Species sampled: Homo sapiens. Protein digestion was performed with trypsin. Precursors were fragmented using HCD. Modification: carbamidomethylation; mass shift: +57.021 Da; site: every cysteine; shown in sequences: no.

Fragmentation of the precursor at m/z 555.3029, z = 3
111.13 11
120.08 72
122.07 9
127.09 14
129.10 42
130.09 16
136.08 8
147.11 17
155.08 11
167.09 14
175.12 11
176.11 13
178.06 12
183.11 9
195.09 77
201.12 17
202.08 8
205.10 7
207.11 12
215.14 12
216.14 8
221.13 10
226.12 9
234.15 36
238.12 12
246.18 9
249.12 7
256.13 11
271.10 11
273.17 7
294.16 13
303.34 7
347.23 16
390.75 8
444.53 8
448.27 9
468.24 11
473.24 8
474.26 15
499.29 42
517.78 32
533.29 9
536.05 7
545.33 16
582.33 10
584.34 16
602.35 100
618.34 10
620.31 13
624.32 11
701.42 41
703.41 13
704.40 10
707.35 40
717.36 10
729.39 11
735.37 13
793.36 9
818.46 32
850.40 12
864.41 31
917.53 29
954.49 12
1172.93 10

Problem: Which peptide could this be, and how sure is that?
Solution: LDKKDESFVGPTLSK
Reliability: 0.99
Not ruled out: none

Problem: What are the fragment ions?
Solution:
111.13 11 unassigned
120.08 72 immonium F
122.07 9 unassigned
127.09 14 unassigned
129.10 42 y(1)-H2O
130.09 16 y(1)-NH3
136.08 8 unassigned
147.11 17 y(1)
155.08 11 unassigned
167.09 14 unassigned
175.12 11 unassigned
176.11 13 unassigned
178.06 12 unassigned
183.11 9 unassigned
195.09 77 unassigned
201.12 17 a(2)
202.08 8 unassigned
205.10 7 unassigned
207.11 12 unassigned
215.14 12 unassigned
216.14 8 y(2)-H2O
221.13 10 unassigned
226.12 9 unassigned
234.15 36 y(2)
238.12 12 internal GPT-H2O
246.18 9 unassigned
249.12 7 unassigned
256.13 11 internal GPT
271.10 11 unassigned
273.17 7 y(5)^2
294.16 13 unassigned
303.34 7 unassigned
347.23 16 y(3)
390.75 8 unassigned
444.53 8 unassigned
448.27 9 y(4)
468.24 11 unassigned
473.24 8 b(8)-H2O^2
474.26 15 unassigned
499.29 42 unassigned
517.78 32 unassigned
533.29 9 unassigned
536.05 7 unassigned
545.33 16 y(5)
582.33 10 unassigned
584.34 16 y(6)-H2O
602.35 100 y(6)
618.34 10 unassigned
620.31 13 unassigned
624.32 11 unassigned
701.42 41 y(7)
703.41 13 unassigned
704.40 10 unassigned
707.35 40 unassigned
717.36 10 unassigned
729.39 11 b(6)
735.37 13 unassigned
793.36 9 unassigned
818.46 32 unassigned
850.40 12 unassigned
864.41 31 unassigned
917.53 29 unassigned
954.49 12 unassigned
1172.93 10 unassigned

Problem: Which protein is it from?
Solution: Angiogenic factor with G patch and FHA domains 1 (AGGF1, Q8N302), residues 537 to 551.

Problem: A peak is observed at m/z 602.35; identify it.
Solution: The ion observed at m/z 602.35 is y(6). It represents the last 6 residues (GPTLSK), charge 1+.

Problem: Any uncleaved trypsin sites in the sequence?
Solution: Uncut after K3 and K4; total 2.

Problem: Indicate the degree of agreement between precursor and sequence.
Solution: Taking 555.3016 as the calculated m/z, the error equals +2.4 ppm.